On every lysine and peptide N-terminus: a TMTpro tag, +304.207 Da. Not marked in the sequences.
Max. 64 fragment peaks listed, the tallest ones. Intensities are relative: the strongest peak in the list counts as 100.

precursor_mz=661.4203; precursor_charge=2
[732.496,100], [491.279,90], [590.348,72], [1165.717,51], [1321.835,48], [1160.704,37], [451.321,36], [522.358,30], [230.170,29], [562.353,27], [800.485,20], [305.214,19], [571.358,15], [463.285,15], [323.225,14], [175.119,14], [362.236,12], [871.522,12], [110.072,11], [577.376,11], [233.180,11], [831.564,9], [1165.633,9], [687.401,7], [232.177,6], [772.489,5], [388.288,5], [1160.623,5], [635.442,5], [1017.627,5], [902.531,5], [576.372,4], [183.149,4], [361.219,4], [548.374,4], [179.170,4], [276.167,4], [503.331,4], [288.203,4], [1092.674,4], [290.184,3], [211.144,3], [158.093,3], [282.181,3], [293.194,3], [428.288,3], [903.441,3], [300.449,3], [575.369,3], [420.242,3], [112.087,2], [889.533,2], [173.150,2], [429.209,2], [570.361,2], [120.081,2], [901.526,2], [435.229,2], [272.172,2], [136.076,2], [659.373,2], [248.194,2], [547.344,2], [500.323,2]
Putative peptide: GEVPLAK
Probability: 99%
Alternatives: none in contention
Mods: only the fixed ones
Formula: C48[13C]14H106N10[15N]4O16
Mass error: -0.1 ppm
Matched intensity: 62%
Cleavages seen: 6 of 6
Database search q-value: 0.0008
Source protein: Raftlin (RFTN1, Q14699)
Species: Homo sapiens
Observed mass: 1320.826 Da
Ions assigned: 451.321 (y1 +K) | 522.358 (y2 +A) | 635.442 (y3 +L) | 732.496 (y4 +P) | 831.564 (y5 +V) | 362.236 (b1 +G) | 491.279 (b2 +E) | 590.348 (b3 +V) | 687.401 (b4 +P) | 800.485 (b5 +L) | 871.522 (b6 +A) | 463.285 (a2) | 562.353 (a3) | 772.489 (a5) | 1321.835 (precursor) | 183.149 (int PL-28) | 211.144 (int PL) | 282.181 (int PLA) | 305.214 (cleaved tag)

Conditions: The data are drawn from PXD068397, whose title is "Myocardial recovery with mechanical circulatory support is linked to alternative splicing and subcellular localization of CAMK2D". The sample was obtained from Homo sapiens. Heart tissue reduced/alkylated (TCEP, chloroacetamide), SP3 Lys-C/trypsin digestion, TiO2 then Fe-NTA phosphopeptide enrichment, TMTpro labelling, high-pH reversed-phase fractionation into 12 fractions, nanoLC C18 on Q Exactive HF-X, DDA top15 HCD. Digestion protease: trypsin. The instrument used was Q Exactive HF-X. The peak lists were processed by MaxQuant, which moves fragments of known charge to their 1+ m/z.